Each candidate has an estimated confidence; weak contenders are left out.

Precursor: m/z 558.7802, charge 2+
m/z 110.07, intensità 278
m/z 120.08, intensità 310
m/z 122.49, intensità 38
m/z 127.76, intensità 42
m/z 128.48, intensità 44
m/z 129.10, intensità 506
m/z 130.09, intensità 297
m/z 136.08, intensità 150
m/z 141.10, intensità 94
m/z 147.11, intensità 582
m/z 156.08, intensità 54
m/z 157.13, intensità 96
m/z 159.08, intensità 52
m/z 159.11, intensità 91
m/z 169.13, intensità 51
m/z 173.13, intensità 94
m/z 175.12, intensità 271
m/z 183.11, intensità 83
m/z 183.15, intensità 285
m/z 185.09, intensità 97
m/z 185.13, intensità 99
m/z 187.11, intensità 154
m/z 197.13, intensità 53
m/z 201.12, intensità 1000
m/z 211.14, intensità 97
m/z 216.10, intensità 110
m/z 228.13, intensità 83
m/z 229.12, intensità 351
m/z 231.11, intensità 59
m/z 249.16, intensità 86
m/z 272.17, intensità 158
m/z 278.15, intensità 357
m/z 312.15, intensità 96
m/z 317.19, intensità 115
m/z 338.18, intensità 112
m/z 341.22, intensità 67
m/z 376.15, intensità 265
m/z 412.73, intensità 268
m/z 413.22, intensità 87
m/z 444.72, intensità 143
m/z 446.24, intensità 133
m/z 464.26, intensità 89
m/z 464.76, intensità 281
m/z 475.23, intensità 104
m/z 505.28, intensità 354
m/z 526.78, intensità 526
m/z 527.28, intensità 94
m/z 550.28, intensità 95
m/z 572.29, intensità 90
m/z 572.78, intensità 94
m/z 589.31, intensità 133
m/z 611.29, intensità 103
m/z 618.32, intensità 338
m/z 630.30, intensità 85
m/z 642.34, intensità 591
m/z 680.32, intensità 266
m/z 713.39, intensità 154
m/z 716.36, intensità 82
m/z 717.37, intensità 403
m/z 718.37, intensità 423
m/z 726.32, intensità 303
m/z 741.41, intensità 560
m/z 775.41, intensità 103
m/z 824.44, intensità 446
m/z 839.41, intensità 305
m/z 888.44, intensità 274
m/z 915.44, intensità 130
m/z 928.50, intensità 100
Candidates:
  DLM(ox)VHNIMK (confidence 0.99)
Modifications: oxidation on M3
Formula: C47H81N13O14S2
Monoisotopic mass: 1115.5467 Da
Matched intensity: 56%
Bond coverage: 7 of 8
Source protein: Nucleolar protein 9 (NOP9, Q86U38)
Position in protein: 83-91
Organism: Homo sapiens
Observed mass: 1115.546 Da
Identified fragments: 201.12: a2 | 642.34: y5 | 147.11: y1 | 741.41: y6 | 526.78: precursor-CH4SO++ | 129.10: y1-H2O | 824.44: y7-CH4SO | 278.15: y2 | 505.28: y4 | 229.12: b2 | 839.41: b7 | 726.32: b6 | 130.09: y1-NH3 | 110.07: immonium H | 888.44: y7 | 412.73: y7-CH4SO++ | 376.15: b3 | 444.72: y7++ | 475.23: b4 | 775.41: b7-CH4SO | 312.15: b3-CH4SO | 228.13: int NI

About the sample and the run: Sampled organism(s): Homo sapiens. The sample was digested using trypsin. Spectra were acquired by HCD fragmentation.